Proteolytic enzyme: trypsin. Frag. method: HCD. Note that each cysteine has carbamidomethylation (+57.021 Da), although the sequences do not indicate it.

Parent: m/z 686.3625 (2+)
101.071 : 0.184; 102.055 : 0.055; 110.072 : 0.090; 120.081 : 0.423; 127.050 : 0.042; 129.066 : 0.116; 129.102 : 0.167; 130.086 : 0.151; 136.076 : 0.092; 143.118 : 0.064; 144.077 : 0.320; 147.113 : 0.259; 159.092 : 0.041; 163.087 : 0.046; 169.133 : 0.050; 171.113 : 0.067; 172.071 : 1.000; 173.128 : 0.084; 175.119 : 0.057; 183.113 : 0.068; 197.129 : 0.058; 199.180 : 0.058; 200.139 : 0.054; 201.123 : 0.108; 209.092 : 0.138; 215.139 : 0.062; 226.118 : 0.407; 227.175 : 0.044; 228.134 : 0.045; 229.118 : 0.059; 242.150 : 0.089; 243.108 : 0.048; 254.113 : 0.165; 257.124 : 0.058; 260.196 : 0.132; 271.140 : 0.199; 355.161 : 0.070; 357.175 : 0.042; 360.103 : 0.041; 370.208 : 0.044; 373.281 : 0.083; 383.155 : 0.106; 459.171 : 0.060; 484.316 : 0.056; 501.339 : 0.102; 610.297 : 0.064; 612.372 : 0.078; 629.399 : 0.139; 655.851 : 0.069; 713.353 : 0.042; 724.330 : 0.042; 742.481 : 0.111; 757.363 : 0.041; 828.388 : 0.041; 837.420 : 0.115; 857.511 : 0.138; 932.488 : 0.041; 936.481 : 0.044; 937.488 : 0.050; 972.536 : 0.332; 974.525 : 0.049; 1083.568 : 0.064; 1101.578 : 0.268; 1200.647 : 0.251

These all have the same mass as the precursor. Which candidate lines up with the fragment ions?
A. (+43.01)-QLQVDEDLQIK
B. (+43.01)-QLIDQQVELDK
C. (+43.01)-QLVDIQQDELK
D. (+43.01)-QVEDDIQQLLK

It's D: (+43.01)-QVEDDIQQLLK. Matched b and y ions per candidate: 5 for A, 3 for B, 4 for C and 12 for D.

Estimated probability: 0.99
Fragment ions: 101.071 [Imm-Q], 102.055 [Imm-E], 129.102 [y1-18], 130.086 [y1-17], 144.077 [a1], 147.113 [y1], 172.071 [b1], 199.180 [int. LL-28], 201.123 [int. VE-28], 227.175 [int. LL], 229.118 [int. VE], 242.150 [int. IQ], 254.113 [b2-17], 257.124 [int. QQ], 260.196 [y2], 271.140 [b2], 357.175 [int. DIQ], 360.103 [int. EDD], 370.208 [int. IQQ], 373.281 [y3], 383.155 [b3-17], 459.171 [int. VEDD], 484.316 [y4-17], 501.339 [y4], 612.372 [y5-17], 629.399 [y5], 742.481 [y6], 857.511 [y7], 972.536 [y8], 1083.568 [y9-18], 1101.578 [y9], 1200.647 [y10]